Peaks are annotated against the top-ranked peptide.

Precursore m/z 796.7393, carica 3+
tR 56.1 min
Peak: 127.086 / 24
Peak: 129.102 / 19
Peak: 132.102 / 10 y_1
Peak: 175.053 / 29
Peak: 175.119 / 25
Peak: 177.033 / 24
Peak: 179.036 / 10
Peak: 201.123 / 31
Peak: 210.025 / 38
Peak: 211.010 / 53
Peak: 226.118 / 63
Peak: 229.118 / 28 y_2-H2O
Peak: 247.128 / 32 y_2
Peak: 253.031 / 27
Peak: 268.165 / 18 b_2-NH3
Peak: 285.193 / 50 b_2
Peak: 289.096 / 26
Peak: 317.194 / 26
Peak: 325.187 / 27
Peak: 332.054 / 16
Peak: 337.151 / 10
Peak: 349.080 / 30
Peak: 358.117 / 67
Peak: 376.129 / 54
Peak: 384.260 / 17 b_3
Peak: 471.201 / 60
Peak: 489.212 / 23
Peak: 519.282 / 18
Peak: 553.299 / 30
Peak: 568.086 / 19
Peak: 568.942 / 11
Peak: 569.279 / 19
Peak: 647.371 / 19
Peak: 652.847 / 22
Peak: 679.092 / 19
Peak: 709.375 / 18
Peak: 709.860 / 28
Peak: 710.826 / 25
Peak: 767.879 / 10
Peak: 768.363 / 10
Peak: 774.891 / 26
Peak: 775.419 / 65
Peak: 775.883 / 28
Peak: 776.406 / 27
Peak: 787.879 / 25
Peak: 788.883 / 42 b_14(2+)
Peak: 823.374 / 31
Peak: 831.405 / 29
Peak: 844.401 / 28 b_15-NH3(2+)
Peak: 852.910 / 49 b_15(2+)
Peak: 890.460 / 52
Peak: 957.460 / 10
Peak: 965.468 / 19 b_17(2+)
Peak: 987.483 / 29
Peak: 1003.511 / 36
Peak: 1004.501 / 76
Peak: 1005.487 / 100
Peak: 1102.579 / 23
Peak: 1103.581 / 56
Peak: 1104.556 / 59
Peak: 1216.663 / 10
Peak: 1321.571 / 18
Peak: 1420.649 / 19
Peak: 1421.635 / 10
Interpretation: LK(carb)VYAGNEHNHAAQQPQVLDI (prob. 25%); alternatively (carb)-LKVYAGNEHNHAAQQPQVLDI (prob. 10%)
Localization is not certain.
Measured neutral mass: 2387.196 Da

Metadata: The enzyme used for digestion was trypsin. Data were collected on Q Exactive Plus.